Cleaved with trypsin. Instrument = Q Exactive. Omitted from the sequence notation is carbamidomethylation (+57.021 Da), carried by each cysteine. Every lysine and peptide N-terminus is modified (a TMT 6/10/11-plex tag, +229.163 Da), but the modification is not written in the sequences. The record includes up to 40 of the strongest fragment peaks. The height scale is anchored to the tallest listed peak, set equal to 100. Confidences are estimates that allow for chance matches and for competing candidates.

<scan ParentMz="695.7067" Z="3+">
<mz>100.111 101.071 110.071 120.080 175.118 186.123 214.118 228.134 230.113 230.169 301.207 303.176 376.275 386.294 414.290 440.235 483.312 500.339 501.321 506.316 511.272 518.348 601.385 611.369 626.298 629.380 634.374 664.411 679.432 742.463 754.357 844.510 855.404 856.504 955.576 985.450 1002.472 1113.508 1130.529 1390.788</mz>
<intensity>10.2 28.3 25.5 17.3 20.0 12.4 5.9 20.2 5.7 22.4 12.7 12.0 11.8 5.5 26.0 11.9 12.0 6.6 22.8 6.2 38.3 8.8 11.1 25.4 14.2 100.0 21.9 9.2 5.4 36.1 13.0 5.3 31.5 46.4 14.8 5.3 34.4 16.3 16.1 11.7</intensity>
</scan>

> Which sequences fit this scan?
AISQINVQFTQDAHQR
Confidence: 0.99
Other candidates: none found

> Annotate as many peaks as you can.
101.07: imm. Q
110.07: imm. H
120.08: imm. F
175.12: y1+
186.12: internal NV-CO
214.12: internal NV
228.13: internal IN
230.11: internal TQ
230.17: cleaved tag
301.21: b1+
303.18: y2+
386.29: a2+
414.29: b2+
440.24: y3+
483.31: b3-H2O+
501.32: b3+
511.27: y4+
601.39: a4+
611.37: b4-H2O+
626.30: y5+
629.38: b4+
742.46: b5+
754.36: y6+
855.40: y7+
856.50: b6+
955.58: b7+
985.45: y8-NH3+
1002.47: y8+
1113.51: y9-NH3+
1130.53: y9+

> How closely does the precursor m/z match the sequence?
The theoretical m/z is 695.7061, which gives an error of +0.8 ppm.

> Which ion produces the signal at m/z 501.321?
For m/z 501.321, the assignment is b3+: the first 3 residues (AIS), charge 1+.

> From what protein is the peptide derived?
Alkylglycerone-phosphate synthase (NEMVEDRAFT_v1g240794, A7RUJ7), residues 118 to 133.